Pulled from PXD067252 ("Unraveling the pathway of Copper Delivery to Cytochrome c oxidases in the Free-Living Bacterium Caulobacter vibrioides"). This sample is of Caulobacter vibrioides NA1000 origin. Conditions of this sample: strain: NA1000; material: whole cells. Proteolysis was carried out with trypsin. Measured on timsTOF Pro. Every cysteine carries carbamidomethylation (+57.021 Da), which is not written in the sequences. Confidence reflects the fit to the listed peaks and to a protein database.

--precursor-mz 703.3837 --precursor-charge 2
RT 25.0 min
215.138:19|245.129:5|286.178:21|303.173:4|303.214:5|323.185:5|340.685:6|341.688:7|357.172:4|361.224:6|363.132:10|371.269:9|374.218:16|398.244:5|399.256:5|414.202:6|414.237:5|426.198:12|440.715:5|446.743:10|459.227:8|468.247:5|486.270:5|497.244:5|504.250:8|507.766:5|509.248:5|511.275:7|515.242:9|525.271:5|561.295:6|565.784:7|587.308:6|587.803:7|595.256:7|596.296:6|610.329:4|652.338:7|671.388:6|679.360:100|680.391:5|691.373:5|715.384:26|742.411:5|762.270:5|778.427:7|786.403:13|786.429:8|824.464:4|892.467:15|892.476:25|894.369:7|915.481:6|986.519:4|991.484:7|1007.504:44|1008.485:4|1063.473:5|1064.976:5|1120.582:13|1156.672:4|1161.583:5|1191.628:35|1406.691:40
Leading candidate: TIALDGGVPAHAQR
Probability correct: 0.99
PTMs: none; Elemental formula: C60H100N20O19; Precursor error: +3.9 ppm; Bonds covered: 10 of 13; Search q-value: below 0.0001; Protein: Phosphoglycerate mutase family (CCNA_00509, A0A0H3C4V1); Protein positions: 91-104; Organism: Caulobacter vibrioides; Measured neutral mass: 1404.753 Da; Order taken from the database: T1-I2, Q13-R14
Assignments: {"b2": 215.138, "b3": 286.178, "y2": 303.173, "a4": 371.269, "y3": 374.218, "b4": 399.256, "y9++": 446.743, "y10++": 504.250, "b11-H2O++": 507.766, "y4": 511.275, "y12-H2O++": 587.308, "y12-NH3++": 587.803, "b7-H2O": 610.329, "y6": 679.360, "y7": 778.427, "b9": 824.464, "y9": 892.476, "y10": 1007.504, "y11": 1120.582, "y12": 1191.628}